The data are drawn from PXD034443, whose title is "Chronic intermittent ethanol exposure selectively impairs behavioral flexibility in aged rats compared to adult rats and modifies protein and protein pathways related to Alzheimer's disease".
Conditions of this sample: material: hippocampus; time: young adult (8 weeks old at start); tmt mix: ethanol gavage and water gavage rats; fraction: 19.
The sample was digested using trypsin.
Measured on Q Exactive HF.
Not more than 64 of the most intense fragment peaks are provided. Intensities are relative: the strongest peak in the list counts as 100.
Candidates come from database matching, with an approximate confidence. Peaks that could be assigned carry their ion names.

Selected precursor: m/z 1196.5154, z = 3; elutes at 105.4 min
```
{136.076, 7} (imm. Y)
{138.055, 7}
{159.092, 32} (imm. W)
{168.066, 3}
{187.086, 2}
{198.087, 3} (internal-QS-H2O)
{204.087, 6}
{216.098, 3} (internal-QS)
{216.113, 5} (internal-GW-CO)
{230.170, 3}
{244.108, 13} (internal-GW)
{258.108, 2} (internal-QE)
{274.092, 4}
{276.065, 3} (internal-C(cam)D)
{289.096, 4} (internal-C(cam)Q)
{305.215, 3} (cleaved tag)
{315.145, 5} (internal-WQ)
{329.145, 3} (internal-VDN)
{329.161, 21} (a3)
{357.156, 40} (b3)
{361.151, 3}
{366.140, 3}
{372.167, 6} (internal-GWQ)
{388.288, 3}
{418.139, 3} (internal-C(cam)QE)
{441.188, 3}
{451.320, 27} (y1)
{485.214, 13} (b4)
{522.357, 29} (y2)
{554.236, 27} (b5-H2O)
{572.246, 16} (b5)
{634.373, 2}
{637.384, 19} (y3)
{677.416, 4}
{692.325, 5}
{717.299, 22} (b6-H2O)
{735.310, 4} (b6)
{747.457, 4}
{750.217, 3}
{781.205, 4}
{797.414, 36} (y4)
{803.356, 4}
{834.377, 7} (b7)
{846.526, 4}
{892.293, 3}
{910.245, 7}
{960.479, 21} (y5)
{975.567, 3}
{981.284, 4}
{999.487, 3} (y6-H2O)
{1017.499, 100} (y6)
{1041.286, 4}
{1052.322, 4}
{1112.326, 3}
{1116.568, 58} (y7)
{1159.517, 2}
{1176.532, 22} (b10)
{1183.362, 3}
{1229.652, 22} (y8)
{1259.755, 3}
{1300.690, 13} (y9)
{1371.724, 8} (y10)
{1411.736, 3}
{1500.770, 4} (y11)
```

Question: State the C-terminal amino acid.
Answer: The residue is lysine (K).

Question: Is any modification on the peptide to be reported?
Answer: Yes, it bears acetylation on the N-terminus, carbamidomethylation on C12, carbamidomethylation on C15, carbamidomethylation on C16, carbamidomethylation on C25 and a TMTpro tag on K28.

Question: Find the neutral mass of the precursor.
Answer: 3586.524 Da, which is the difference m/z − 1.00728 multiplied by 3.

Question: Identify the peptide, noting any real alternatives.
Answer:
1. (ac)-AGWQSYVDNLMC(cam)DGC(cam)C(cam)QEAAIVGYC(cam)DAK(tmtpro)	0.99

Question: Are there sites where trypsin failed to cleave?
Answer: There are none.

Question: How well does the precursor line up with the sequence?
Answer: m/z calculated: 1196.5158. Resulting error: -0.3 ppm.

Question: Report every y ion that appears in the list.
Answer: y1, y2, y3, y4, y5, y6, y7, y8, y9, y10 and y11.